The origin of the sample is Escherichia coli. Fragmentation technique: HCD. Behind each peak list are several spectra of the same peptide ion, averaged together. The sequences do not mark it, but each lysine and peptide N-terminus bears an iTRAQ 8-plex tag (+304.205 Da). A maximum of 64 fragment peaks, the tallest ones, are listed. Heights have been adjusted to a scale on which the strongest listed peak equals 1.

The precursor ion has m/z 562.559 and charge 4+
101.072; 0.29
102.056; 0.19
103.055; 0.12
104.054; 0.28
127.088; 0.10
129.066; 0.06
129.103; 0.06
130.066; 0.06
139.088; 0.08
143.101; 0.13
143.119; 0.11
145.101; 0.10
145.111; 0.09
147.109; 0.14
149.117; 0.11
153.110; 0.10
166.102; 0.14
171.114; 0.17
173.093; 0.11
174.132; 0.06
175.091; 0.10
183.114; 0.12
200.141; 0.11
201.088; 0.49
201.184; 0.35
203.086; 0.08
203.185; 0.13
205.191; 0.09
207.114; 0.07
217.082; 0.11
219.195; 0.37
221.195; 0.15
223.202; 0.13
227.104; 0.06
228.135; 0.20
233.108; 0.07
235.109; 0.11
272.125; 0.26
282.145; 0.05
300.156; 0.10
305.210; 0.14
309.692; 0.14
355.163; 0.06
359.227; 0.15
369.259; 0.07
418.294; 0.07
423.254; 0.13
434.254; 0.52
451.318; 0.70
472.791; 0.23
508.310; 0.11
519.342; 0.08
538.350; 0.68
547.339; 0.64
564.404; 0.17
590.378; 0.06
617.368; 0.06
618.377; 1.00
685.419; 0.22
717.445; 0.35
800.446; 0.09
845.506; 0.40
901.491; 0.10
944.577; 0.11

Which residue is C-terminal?
Lysine, symbol K.

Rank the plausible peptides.
ELAVQVAEAMTDFSK, high, 99%

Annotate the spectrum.
101.07 imm. Q; 102.06 imm. E; 104.05 imm. M; 143.12 int. AV-CO; 171.11 int. AV; 173.09 int. AE-CO; 175.09 int. AM-CO; 200.14 int. VQ-CO; 201.09 int. AE; 203.09 int. AM; 207.11 int. FS-CO; 217.08 int. TD; 228.14 int. VQ; 235.11 int. FS; 272.13 int. AEA; 282.15 int. VAE-H2O; 300.16 int. VAE; 305.21 intact tag; 434.25 b1; 451.32 y1; 519.34 a2; 538.35 y2; 547.34 b2; 590.38 a3; 618.38 b3; 685.42 y3; 717.45 b4; 800.45 y4; 845.51 b5; 901.49 y5; 944.58 b6

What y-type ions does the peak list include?
y1, y2, y3, y4 and y5.